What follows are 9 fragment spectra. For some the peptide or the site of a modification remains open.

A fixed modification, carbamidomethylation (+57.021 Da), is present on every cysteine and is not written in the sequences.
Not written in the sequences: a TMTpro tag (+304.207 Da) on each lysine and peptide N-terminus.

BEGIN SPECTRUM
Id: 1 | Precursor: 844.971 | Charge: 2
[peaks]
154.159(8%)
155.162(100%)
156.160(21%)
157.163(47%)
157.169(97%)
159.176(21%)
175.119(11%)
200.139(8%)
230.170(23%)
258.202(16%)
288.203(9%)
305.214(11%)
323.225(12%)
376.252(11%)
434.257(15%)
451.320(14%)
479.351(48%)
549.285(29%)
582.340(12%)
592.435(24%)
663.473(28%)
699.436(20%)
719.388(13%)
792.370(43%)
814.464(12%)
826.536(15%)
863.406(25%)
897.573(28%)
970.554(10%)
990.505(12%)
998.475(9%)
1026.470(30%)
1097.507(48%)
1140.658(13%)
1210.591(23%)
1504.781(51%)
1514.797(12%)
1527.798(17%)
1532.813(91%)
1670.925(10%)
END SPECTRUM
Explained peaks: 451.32 = y1, 699.44 = y3, 814.46 = y4, 970.55 = y6, 376.25 = b1, 719.39 = b4, 990.51 = b7, 305.21 = cleaved tag
Assignment: AIDDGVN[Deamidated]TFK (confidence 0.80)
Measured neutral mass: 1687.927 Da

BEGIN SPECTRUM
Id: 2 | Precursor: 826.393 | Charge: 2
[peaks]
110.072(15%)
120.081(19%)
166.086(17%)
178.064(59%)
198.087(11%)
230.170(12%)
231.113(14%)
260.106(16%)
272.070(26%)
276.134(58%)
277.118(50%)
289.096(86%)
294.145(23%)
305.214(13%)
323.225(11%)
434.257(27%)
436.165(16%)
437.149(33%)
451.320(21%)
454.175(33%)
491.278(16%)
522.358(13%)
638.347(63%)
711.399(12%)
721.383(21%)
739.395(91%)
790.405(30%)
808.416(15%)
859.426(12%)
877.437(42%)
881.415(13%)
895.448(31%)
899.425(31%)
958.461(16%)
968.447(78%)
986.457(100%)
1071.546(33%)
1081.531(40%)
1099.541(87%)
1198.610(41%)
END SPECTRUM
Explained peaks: 166.09 = y1, 294.15 = y2, 454.18 = y3, 434.26 = b1, 491.28 = b2, 638.35 = b3, 739.40 = b4, 899.43 = b5, 986.46 = b6, 1099.54 = b7, 1198.61 = b8, 276.13 = y2-18, 277.12 = y2-17, 436.17 = y3-18, 437.15 = y3-17, 721.38 = b4-18, 881.42 = b5-18, 968.45 = b6-18, 1081.53 = b7-18, 711.40 = a4, 958.46 = a6, 1071.55 = a7, 260.11 = internal VC, 289.10 = internal CQ, 120.08 = imm(F), 305.21 = cleaved tag
Assignment: EGFTCSLVCQF (confidence 0.99)
Mods: only the fixed ones
Taxon: Python bivittatus
Measured neutral mass: 1650.771 Da

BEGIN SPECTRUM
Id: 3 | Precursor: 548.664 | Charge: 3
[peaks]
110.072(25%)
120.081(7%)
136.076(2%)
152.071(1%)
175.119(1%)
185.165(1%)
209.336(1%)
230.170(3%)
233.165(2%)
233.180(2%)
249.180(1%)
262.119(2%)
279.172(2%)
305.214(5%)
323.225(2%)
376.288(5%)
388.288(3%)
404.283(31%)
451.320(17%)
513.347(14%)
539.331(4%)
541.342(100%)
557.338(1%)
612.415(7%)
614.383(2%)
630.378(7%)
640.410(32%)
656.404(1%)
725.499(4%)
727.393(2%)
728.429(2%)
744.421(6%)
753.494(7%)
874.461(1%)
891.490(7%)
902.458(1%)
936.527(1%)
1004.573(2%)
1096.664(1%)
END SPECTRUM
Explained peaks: none made
Assignment: no peptide assigned
Measured neutral mass: 1642.970 Da

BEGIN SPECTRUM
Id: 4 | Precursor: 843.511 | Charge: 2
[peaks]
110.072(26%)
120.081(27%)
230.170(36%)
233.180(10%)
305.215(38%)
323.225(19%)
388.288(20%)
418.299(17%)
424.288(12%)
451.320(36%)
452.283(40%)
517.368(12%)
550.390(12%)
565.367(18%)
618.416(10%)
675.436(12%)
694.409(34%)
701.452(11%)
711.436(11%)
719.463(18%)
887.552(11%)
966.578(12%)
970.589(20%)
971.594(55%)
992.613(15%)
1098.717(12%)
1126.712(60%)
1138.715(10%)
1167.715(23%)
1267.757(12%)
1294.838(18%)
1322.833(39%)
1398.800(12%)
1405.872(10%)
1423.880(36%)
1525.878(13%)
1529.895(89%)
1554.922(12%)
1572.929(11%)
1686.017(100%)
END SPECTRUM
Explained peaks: 992.61 = y6, 452.28 = b1, 565.37 = b2, 694.41 = b3, 1126.71 = b4, 1322.83 = b6, 1423.88 = b7, 1554.92 = b8, 1405.87 = b7-18, 424.29 = a1, 1098.72 = a4, 1294.84 = a6, 1686.02 = precursor, 675.44 = internal LEK, 120.08 = imm(F), 305.22 = cleaved tag
Assignment: FLEKPVTML (confidence 0.99)
Mods: only the fixed ones
Taxon: Python bivittatus
Measured neutral mass: 1685.007 Da

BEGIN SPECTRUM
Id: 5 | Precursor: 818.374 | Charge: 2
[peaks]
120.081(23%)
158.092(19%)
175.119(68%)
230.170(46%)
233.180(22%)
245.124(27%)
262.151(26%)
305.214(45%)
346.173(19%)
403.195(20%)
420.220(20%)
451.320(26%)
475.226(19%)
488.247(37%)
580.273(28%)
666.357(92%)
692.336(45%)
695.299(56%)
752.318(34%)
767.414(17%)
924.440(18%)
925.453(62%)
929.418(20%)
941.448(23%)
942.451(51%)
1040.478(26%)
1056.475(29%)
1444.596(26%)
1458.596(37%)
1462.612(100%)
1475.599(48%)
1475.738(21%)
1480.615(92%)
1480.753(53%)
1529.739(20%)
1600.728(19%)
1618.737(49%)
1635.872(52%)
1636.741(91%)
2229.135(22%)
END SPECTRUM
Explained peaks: 175.12 = y1, 262.15 = y2, 420.22 = y4, 666.36 = y6, 941.45 = y8, 1056.48 = y9, 580.27 = b2, 695.30 = b3, 752.32 = b4, 158.09 = y1-17, 245.12 = y2-17, 346.17 = y3-17, 403.20 = y4-17, 120.08 = imm(F), 305.21 = cleaved tag
Assignment: CDDGW[Dioxidation]FVGTSR (confidence 0.90)
Mods: dioxidation on W5
Measured neutral mass: 1634.733 Da

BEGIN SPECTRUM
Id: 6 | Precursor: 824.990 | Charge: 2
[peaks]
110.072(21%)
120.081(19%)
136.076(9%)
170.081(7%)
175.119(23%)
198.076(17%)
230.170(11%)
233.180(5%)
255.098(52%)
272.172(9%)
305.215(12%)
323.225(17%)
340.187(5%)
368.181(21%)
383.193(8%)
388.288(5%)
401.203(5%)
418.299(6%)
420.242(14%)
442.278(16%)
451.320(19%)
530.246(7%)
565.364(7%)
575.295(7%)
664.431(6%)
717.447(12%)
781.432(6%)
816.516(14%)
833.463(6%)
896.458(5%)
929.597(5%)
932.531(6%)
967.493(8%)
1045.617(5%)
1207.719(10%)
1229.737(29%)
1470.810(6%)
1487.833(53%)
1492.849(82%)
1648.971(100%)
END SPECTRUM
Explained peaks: 175.12 = y1, 833.46 = y6, 932.53 = y7, 1045.62 = y8, 1229.74 = y10, 420.24 = b1, 717.45 = b4, 816.52 = b5, 929.60 = b6, 575.30 = y4-17, 1648.97 = precursor, 305.22 = cleaved tag
Assignment: DALLVIQW[Trp->Kynurenin]NIR (confidence 0.85)
Mods: oxidation to kynurenine on W8
Taxon: Python bivittatus
Measured neutral mass: 1647.965 Da

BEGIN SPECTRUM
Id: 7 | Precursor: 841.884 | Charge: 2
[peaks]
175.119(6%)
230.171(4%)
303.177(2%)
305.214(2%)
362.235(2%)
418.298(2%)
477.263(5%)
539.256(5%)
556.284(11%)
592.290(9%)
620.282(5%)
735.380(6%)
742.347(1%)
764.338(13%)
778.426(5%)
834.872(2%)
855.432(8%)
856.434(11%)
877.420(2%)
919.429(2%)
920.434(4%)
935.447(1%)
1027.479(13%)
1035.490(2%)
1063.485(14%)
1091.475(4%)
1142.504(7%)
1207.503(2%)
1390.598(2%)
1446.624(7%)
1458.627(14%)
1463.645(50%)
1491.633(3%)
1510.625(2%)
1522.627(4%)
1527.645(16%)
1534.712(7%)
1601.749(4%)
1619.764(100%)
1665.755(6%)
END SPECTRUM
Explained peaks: 175.12 = y1, 303.18 = y2, 620.28 = y5, 919.43 = y8, 1091.48 = y10, 362.24 = b1, 477.26 = b2, 592.29 = b3, 764.34 = b5, 877.42 = b6, 1063.49 = b8, 556.28 = y5-64, 742.35 = y7-64, 855.43 = y8-64, 1027.48 = y10-64, 1142.50 = y11-64, 1491.63 = b12-17, 1035.49 = a8, 305.21 = cleaved tag
Assignment: GDDGDIGEP[Oxidation]GM[Oxidation]QR (confidence 0.75)
Measured neutral mass: 1681.753 Da

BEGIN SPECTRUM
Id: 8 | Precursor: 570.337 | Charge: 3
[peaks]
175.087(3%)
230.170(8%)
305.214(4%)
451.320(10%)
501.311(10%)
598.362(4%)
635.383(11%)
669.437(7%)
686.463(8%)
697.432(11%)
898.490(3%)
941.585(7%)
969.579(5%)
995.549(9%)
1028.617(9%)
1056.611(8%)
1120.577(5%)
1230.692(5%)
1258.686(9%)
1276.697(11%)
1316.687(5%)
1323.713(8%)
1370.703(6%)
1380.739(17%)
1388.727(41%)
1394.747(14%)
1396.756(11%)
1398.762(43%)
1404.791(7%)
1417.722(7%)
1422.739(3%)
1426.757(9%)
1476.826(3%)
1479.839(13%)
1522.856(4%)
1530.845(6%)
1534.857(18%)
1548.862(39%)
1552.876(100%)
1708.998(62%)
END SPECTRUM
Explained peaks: 451.32 = y1, 898.49 = y5, 995.55 = y6, 969.58 = b7, 1056.61 = b8, 1258.69 = b9, 635.38 = y2-18, 501.31 = b2-17, 598.36 = b3-17, 697.43 = b4-17, 941.59 = a7, 1028.62 = a8, 1230.69 = a9, 1709.00 = precursor, 305.21 = cleaved tag
Assignment: GRPVPSASW[Oxidation]K (confidence 0.40)
Measured neutral mass: 1707.989 Da

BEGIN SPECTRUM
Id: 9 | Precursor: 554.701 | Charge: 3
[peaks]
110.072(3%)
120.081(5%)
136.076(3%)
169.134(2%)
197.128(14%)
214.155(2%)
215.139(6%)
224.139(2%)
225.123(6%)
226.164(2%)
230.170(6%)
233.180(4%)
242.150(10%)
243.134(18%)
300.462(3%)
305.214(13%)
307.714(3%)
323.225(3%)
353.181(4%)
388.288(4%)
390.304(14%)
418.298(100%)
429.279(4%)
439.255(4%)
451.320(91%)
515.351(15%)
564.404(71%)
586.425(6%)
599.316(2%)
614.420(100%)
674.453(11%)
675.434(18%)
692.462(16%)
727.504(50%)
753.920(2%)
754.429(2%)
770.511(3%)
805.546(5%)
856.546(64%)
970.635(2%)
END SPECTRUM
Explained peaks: 451.32 = y1, 226.16 = y1^2, 564.40 = y2, 692.46 = y3, 805.55 = y4, 418.30 = b1, 515.35 = b2, 614.42 = b3, 727.50 = b4, 856.55 = b5, 674.45 = y3-18, 675.43 = y3-17, 390.30 = a1, 586.43 = a3, 169.13 = internal PV-28, 197.13 = internal PV, 214.16 = internal LQ-28, 215.14 = internal LE-28, 225.12 = internal LE-18, 242.15 = internal LQ, 243.13 = internal LE, 439.26 = internal PVLE, 305.21 = cleaved tag
Assignment: IPVLELQLK with an M+1 precursor (confidence 0.99)
Mods: only the fixed ones
Taxon: Python bivittatus
Measured neutral mass: 1661.081 Da (M+1 peak)

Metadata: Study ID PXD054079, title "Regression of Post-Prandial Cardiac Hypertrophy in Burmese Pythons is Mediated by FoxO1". Sampled organism(s): Python bivittatus. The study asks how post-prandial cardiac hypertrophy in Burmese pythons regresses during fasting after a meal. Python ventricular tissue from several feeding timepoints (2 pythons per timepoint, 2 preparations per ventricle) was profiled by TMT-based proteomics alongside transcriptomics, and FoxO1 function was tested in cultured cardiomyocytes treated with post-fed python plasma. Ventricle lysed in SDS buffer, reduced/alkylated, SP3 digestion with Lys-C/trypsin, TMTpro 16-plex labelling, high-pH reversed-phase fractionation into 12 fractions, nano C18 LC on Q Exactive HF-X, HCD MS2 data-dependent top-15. The protein sample was treated with trypsin for digestion. Acquisition instrument: Q Exactive HF-X. Processing: isotope clusters collapsed and converted to charge 1; other peaks left as measured.